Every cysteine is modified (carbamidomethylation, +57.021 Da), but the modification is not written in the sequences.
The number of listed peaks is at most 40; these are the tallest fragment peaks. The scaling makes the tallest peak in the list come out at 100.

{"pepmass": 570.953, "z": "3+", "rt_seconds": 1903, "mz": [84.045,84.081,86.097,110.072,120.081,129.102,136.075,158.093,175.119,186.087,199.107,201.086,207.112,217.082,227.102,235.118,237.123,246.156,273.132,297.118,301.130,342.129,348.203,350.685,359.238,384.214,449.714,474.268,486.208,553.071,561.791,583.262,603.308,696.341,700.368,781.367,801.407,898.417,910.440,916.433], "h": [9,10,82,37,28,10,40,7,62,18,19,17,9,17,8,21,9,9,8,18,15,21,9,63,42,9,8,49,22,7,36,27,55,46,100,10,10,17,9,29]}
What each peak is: y1 at 175.119 | y2 at 246.156 | y3 at 359.238 | y4 at 474.268 | y5 at 603.308 | y6 at 700.368 | y6(2+) at 350.685 | y7 at 801.407 | y8 at 916.433 | b3 at 348.203 | b6 at 696.341 | b8 at 910.440 | y1-NH3 at 158.093 | y8-H2O at 898.417 | y8-H2O(2+) at 449.714 | int(NA) at 186.087 | int(TP) at 199.107 | int(DT) at 217.082 | int(PE) at 227.102 | int(PH) at 235.118 | int(HY) at 301.130 | int(PED) at 342.129 | int(HYNA) at 486.208 | int(PHYNA) at 583.262 | immonium E-H2O at 84.045 | immonium L/I at 86.097 | immonium H at 110.072 | immonium Y at 136.075
Hits:
  LPHYNAVDTPEDLAR (confidence 0.99)
Mods: none
Molecular formula: C75H115N21O25
Calculated monoisotopic mass: 1709.8373 Da
Intensity explained: 83%
Cleavages seen: 10 of 14
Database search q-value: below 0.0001
Protein match: Zinc metalloprotease (CCNA_01955, A0A0H3C7U4)
Protein's organism: Caulobacter vibrioides

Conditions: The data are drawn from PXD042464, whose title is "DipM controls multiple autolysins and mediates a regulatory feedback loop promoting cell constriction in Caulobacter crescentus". The sample comes from Caulobacter vibrioides. Recorded for this sample: strain: NA1000 derivative; material: cells; extract: anti-FLAG co-immunoprecipitation after formaldehyde crosslinking. Protease: trypsin. MS2 spectra: HCD, acquired on Q Exactive Plus.